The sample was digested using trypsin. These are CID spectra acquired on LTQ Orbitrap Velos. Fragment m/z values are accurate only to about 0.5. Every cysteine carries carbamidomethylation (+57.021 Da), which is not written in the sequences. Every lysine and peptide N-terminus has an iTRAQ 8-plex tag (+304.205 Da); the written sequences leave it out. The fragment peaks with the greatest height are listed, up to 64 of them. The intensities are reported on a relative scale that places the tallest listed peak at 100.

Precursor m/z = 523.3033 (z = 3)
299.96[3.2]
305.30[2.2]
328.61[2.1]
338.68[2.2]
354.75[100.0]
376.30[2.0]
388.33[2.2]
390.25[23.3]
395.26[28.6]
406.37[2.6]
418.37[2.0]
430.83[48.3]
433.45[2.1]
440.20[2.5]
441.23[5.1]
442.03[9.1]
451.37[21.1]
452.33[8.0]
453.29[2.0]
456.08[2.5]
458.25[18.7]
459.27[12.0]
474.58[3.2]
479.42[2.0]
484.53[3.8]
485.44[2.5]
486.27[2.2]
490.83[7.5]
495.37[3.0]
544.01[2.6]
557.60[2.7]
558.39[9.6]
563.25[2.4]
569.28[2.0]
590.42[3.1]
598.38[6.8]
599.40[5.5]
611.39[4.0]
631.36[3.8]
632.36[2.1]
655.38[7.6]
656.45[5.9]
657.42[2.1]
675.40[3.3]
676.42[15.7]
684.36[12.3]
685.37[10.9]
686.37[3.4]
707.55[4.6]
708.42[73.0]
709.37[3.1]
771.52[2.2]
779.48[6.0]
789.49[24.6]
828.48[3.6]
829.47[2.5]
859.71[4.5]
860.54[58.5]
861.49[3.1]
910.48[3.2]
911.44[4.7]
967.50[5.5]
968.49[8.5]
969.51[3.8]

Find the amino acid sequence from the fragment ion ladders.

With a charge of 3+, the precursor at m/z 523.3033 amounts to 1566.888 Da as a neutral molecule.

y series, C-terminal residue first, counted from water plus a proton (19.018):
y1 451.37: +432.35 = K(+304.21)
y2 611.39: +160.02 = C(+57.02)
y3 708.42: +97.03 = P
y4 779.48: +71.06 = A
End of the y ladder to MH+: 788.42 = a gap, left open

b ladder, starting at 1.007 for a proton, read from the N-terminus:
b2 563.25: +562.24 = a mass that would fit E + E, after taking off the terminal +304.21
b3 676.42: +113.17 = L/I
b4 789.49: +113.07 = L/I
b5 860.54: +71.05 = A
Gap from the last b ion to MH+ - H2O: 689.34 = a gap, left open

Putting the steps together: <562.24>LLAPCK. This is not a full sequence. L = Leu or Ile.

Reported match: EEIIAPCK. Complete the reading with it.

[iTRAQ8plex]-EE weighs 562.291, for the gap of 562.24.
Calculated mass 1566.890 Da; observed 1566.888 Da.

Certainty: 99%
Fragment assignments: 451.37: y1, 611.39: y2, 708.42: y3, 354.75: y3++, 779.48: y4, 390.25: y4++, 563.25: b2, 676.42: b3, 789.49: b4, 395.26: b4++, 860.54: b5, 430.83: b5++, 771.52: b4-H2O, 406.37: a1, 452.33: y1 M+1, 709.37: y3 M+1, 861.49: b5 M+1